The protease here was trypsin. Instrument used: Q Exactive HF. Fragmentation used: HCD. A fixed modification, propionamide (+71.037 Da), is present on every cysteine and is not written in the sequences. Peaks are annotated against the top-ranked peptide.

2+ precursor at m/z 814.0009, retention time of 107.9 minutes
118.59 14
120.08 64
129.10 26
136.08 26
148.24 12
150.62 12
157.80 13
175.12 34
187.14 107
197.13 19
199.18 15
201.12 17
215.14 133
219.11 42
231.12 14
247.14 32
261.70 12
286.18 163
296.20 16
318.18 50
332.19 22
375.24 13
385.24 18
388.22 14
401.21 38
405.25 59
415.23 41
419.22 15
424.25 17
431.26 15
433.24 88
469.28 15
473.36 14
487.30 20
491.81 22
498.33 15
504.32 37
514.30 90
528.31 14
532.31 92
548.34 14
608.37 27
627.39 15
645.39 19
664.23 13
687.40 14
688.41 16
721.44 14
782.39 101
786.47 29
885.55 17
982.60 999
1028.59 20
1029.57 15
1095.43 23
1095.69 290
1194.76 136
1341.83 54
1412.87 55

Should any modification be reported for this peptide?
Negative.

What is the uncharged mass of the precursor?
Taking the proton mass 1.00728 off the m/z and then multiplying by 2 gives 1625.987 Da.

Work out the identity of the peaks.
982.60 → y9
1095.69 → y10
286.18 → b3
1194.76 → y11
215.14 → b2
187.14 → a2
532.31 → b5
514.30 → b5-18
433.24 → b4
120.08 → imm(F)
405.25 → a4
1412.87 → y13
1341.83 → y12
318.18 → AFV internal
219.11 → AF internal
415.23 → b4-18
504.32 → a5
175.12 → y1
247.14 → FV internal
786.47 → y7
608.37 → PVVQAL internal
491.81 → y9^2+
332.19 → LAF internal
645.39 → b6
197.13 → b2-18
385.24 → ALLS internal
885.55 → y8
201.12 → LS internal
424.25 → PVVQ internal
296.20 → PVV internal
627.39 → b6-18
431.26 → LAFV internal
687.40 → y6
548.34 → y10^2+
375.24 → y3

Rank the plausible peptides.
TLAFVIPVVQALLSR
Match probability: 0.99
Other contenders: none close

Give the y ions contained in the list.
y1, y3, y6, y7, y8, y9, y10, y11, y12 and y13.

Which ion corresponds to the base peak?
The peak at m/z 982.60 is assigned to y9, which represents the last 9 residues (PVVQALLSR), charge 1+.

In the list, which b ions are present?
b2, b3, b4, b5 and b6.

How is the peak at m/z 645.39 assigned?
m/z 645.39 represents b6, namely the first 6 residues (TLAFVI), charge 1+.